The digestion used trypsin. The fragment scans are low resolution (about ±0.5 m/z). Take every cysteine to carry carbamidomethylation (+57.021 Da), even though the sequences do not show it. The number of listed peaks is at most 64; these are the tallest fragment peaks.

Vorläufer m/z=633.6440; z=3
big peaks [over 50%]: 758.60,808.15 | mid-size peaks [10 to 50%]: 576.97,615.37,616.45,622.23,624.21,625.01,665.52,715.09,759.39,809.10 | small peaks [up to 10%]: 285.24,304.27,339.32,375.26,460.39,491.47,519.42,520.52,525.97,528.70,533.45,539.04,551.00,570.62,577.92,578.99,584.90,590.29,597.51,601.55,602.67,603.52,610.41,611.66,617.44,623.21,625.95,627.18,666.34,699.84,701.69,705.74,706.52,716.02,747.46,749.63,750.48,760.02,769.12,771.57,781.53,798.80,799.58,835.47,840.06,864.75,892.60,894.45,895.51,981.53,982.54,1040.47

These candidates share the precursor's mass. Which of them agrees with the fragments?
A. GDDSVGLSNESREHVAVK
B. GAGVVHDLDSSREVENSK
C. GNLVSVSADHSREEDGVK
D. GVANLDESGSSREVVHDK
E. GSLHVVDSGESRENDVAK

Answer: C (GNLVSVSADHSREEDGVK).

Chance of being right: 99%
Labelled peaks:
y14++: 758.60
y15++: 808.15
y11++: 622.23
y12++: 665.52
y13++: 715.09
y16+++: 576.97
y16++: 864.75